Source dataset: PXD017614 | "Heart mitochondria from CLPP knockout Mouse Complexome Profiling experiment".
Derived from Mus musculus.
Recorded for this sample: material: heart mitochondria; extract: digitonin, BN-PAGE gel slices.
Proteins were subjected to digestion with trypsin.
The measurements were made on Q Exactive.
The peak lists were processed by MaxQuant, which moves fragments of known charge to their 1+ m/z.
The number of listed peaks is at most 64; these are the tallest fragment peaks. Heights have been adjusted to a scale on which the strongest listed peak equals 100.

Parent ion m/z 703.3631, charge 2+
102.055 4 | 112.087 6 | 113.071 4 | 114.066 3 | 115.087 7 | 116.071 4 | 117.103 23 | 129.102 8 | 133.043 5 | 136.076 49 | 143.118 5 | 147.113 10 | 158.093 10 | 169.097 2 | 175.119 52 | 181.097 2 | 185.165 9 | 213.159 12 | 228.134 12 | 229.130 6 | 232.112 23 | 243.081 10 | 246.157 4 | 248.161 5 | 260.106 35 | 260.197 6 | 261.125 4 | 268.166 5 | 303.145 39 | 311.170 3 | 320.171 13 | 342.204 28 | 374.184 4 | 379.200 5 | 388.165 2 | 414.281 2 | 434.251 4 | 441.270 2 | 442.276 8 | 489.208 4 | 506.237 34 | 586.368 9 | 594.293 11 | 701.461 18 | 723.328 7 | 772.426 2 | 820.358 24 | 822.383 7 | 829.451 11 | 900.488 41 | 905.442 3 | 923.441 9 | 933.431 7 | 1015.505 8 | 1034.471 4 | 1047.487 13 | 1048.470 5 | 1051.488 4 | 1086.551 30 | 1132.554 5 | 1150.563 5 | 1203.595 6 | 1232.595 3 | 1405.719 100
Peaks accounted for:
* 175.119 = y1 +R
* 246.157 = y2 +A
* 586.368 = y5 +LNL
* 772.426 = y7 +GE
* 829.451 = y8 +G
* 900.488 = y9 +A
* 1015.505 = y10 +D
* 1086.551 = y11 +A
* 320.171 = b2 +YR
* 506.237 = b4 +AD
* 820.358 = b8
* 933.431 = b9 +L
* 1047.487 = b10 +N
* 158.093 = y1-NH3
* 229.130 = y2-NH3
* 303.145 = b2-NH3
* 374.184 = b3-NH3
* 489.208 = b4-NH3
* 905.442 = a9
* 1405.719 = p
* 228.134 = internal LN
* 102.055 = Imm-E
* 112.087 = Imm-R-NH3
* 136.076 = Imm-Y
Peptide candidates:
#1 YRADAGGELNLAR (prob. 99%)
Modifications: none | Molecular formula: C59H96N20O20 | Calculated mass: 1404.7110 Da | Matched intensity: 60% | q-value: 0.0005 | Protein: Acyl-coenzyme A thioesterase 2, mitochondrial (Acot2, Q9QYR9) | Residues: 93-105 | Species: Mus musculus